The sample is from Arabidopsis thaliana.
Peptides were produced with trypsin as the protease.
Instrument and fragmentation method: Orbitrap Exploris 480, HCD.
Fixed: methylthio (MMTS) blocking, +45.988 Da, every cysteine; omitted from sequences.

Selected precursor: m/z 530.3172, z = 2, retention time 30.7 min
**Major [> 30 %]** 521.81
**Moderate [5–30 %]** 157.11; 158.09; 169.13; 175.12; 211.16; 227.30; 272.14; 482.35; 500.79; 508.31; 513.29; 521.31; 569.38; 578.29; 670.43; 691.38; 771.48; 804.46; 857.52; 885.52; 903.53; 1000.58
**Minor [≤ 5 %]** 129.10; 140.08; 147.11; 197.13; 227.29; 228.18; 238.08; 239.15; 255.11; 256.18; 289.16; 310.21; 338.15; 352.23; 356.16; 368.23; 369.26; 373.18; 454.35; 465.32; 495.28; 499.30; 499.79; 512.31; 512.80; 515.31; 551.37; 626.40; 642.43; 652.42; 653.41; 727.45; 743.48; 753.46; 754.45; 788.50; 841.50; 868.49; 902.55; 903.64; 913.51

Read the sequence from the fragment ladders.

Neutral precursor mass: 1058.620 Da, from m/z 530.3172 at charge 2+.

y series | from C-terminus | start H2O + H+ (19.018):
y1 175.12: +156.10 = R
y2 289.16: +114.04 = N
y 578.29: +289.13 = a gap, not read here
y 691.38: +113.09 = L/I
y 804.46: +113.08 = L/I
y 903.53: +99.07 = V
From the last y ion to the intact peptide (MH+): 156.10 = R

Here is the b series, read from the N-terminus and starting from a proton (1.007):
b2 256.18: +255.17 = possibly R + V
b3 369.26: +113.08 = L/I
b4 482.35: +113.09 = L/I
b5 569.38: +87.03 = S
b6 670.43: +101.05 = T
b7 771.48: +101.05 = T
b8 885.52: +114.04 = N
Delta mass, final b ion to full peptide (MH+ minus water): 156.10 = R

The peptide assignment is RVLLSTTNR, for which the calculated mass is 1058.620 Da. Telling L from I takes more than these masses.

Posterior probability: 0.99
Ions assigned:
157.11  y1-H2O
158.09  y1-NH3
175.12  y1
228.18  a2
239.15  b2-NH3
256.18  b2
272.14  y2-NH3
289.16  y2
352.23  b3-NH3
369.26  b3
373.18  y3-NH3
454.35  a4
465.32  b4-NH3
482.35  b4
521.31  p-H2O++
521.81  p-NH3++
551.37  b5-H2O
569.38  b5
578.29  y5
642.43  a6
652.42  b6-H2O
670.43  b6
691.38  y6
743.48  a7
753.46  b7-H2O
754.45  b7-NH3
771.48  b7
804.46  y7
857.52  a8
868.49  b8-NH3
885.52  b8
903.53  y8